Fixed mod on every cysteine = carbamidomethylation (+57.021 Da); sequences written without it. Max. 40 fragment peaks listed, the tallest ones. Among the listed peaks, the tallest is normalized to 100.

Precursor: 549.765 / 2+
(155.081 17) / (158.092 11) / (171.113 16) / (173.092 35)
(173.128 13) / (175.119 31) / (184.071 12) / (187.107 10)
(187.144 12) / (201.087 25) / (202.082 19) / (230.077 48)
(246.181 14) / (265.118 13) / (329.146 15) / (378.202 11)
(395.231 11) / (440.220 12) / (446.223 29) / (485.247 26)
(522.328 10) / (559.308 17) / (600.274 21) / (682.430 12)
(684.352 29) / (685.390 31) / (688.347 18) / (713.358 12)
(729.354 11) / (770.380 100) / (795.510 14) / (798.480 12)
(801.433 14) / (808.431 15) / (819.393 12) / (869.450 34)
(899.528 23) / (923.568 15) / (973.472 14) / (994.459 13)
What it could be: {"NDVGLDFYR": 0.99}
Mods: none
Elemental formula: C49H71N13O16
Theoretical neutral mass: 1097.5142 Da
Share of listed intensity explained: 39%
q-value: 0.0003
Neutral mass: 1097.515 Da
Order not fixed by the main ion series: N1-D2, F7-Y8
Peak identities: 158.092 = y1-NH3; 175.119 = y1; 202.082 = a2; 230.077 = b2; 329.146 = b3; 485.247 = y3; 600.274 = y4; 713.358 = y5; 770.380 = y6; 869.450 = y7

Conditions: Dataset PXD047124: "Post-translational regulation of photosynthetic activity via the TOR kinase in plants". The sample under study is from Nicotiana benthamiana. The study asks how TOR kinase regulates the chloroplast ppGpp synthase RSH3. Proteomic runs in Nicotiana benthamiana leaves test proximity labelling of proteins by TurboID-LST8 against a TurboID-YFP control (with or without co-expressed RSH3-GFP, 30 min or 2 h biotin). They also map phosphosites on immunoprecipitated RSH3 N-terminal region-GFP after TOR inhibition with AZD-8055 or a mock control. Agroinfiltrated leaves; biotin-labelled proteins enriched on streptavidin beads, or GFP-fusions immunoprecipitated with anti-GFP nanobody beads; on-bead or S-trap trypsin digestion; C18 nanoLC, Q Exactive Plus positive mode, top-10 DDA. Recorded for this sample: material: leaf; treatment: vehicle (DMSO). Proteins were cut into peptides with trypsin. MS2 fragmentation method: HCD.